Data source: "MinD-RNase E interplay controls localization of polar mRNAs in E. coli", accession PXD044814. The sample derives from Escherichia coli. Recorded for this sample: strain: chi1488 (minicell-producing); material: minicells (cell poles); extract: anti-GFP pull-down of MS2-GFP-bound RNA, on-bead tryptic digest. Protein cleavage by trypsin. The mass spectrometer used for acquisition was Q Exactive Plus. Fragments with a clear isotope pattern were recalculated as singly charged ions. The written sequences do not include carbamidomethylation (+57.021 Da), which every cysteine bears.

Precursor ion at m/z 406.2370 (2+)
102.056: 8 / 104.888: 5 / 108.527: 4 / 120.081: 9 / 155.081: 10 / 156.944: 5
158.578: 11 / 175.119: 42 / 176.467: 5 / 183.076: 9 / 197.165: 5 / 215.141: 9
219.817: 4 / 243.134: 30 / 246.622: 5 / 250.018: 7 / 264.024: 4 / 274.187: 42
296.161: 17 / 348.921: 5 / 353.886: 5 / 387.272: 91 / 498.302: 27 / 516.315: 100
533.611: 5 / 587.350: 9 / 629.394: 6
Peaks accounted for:
| m/z | ion |
|---|---|
| 175.119 | y1 +R |
| 274.187 | y2 +V |
| 387.272 | y3 +L |
| 516.315 | y4 +E |
| 629.394 | y5 +L |
| 183.076 | b2 +[Gln->pyro-Glu]-QA |
| 296.161 | b3 +L |
| 498.302 | y4-18 |
| 155.081 | a2 |
| 215.141 | internal LE-28 |
| 243.134 | internal LE |
| 102.056 | imm(E) |
Candidates, best first: {"[Gln->pyro-Glu]-QALELVR": "very strong, 99%"}
Mods: cyclisation to pyroglutamate on the N-terminus
Molecular formula: C36H62N10O11
Calculated monoisotopic mass: 810.4600 Da
Precursor error: -0.6 ppm
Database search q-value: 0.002
Protein match: NADP-dependent malic enzyme (maeB, P76558)
Protein positions: 650-656
Taxon: Escherichia coli
Observed mass: 810.459 Da